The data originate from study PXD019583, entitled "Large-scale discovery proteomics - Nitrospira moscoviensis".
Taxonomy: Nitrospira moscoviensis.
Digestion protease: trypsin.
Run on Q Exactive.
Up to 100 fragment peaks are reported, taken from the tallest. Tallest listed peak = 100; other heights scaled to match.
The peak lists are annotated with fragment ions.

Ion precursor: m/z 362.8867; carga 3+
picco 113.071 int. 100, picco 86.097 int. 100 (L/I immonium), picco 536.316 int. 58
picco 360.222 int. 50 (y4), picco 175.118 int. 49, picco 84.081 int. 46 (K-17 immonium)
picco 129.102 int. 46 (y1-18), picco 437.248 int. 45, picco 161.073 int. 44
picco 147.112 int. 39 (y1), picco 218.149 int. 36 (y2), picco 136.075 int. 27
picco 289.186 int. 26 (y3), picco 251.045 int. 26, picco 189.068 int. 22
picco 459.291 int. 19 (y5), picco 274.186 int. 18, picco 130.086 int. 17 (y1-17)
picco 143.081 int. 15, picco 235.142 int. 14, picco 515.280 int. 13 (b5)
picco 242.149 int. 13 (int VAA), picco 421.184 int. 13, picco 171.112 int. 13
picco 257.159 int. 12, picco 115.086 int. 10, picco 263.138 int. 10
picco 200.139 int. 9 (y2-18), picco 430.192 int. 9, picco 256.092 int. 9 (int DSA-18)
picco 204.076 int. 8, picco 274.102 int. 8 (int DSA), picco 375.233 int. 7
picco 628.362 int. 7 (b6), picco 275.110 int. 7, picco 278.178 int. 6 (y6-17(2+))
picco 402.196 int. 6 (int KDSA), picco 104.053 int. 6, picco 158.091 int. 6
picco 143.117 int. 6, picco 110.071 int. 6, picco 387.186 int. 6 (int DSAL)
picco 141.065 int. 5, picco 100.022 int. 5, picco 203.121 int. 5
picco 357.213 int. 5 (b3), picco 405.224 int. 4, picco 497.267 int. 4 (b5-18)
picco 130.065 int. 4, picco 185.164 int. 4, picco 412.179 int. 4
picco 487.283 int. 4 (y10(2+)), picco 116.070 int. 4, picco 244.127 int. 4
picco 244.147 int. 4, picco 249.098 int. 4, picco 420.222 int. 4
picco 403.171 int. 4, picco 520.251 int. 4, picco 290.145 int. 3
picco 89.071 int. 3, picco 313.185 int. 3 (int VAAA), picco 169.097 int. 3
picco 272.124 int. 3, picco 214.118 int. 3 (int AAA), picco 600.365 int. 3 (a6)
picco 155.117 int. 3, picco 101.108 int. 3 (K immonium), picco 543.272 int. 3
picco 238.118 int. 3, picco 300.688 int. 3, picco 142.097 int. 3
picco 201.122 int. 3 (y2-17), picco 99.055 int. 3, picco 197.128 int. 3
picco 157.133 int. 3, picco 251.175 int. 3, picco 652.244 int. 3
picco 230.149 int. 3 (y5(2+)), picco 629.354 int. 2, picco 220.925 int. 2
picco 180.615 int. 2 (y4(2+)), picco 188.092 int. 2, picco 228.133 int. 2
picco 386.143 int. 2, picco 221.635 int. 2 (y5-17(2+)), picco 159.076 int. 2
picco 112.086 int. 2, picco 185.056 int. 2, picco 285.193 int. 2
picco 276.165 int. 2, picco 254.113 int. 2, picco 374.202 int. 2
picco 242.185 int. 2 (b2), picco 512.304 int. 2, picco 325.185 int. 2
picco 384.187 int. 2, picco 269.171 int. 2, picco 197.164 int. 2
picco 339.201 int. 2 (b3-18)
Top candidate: IKDSALVAAAK (99%)
Modified residues: none | Molecular formula: C48H87N13O15 | Mass error: -5.7 ppm | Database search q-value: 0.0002 | Protein match: Chaperone protein ClpB (clpB, A0A0K2GCG7) | Protein positions: 364-374 | Observed mass: 1085.638 Da | Residues whose order the peaks leave open: S4-A5